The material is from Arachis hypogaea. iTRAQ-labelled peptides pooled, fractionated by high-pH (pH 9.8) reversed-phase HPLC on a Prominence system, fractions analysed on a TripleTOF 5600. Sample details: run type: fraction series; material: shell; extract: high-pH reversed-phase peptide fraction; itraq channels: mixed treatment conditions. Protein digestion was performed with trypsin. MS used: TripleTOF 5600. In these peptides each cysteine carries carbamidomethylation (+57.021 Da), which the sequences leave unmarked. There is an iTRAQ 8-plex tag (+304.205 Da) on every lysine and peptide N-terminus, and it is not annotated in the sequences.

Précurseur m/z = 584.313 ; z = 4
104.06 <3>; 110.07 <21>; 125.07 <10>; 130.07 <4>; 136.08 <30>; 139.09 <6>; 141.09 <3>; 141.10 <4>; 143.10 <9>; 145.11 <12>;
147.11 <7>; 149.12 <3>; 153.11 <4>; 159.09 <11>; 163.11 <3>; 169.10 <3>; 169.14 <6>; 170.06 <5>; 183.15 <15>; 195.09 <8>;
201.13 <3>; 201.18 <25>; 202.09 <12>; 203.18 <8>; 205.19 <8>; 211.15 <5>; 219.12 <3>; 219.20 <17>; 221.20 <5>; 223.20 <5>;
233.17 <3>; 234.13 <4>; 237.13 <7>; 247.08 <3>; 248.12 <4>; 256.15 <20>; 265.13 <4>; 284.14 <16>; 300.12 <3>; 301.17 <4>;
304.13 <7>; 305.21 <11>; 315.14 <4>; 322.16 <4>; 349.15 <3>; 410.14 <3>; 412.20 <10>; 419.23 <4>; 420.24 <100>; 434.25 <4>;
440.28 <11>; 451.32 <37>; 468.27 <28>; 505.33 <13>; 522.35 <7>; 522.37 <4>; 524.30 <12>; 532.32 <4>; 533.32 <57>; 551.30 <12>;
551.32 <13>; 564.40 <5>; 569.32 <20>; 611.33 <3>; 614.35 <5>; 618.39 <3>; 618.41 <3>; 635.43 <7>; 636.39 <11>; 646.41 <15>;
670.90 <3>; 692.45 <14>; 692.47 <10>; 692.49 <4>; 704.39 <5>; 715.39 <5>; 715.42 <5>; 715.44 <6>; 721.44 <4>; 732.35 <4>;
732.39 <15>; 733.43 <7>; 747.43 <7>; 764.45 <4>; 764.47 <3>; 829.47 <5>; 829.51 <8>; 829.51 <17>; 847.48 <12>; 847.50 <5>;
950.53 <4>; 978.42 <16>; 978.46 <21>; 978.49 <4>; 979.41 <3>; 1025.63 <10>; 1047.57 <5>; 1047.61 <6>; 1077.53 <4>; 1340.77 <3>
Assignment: YTYMDVPIPWQNAK (prob. 99%)
PTMs: only the fixed ones
Theoretical neutral mass: 2333.2339 Da
Backbone bonds with an ion: 11 of 13
Neutral mass: 2333.223 Da
Residues the ladder does not order: M4-D5, P7-I8
Interpreted peaks:
136.08: Y immonium
159.09: W immonium
410.14: int(YMD)
412.20: int(PWQ)
440.28: a1
451.32: y1
468.27: b1
505.33: y2-NH3
522.35: y2
524.30: y6++
551.32: b2-H2O
569.32: b2
636.39: y3
704.39: a3
732.39: b3
747.43: y4-NH3
764.45: y4
950.53: y5
978.46: b5
1047.57: y6
1077.53: b6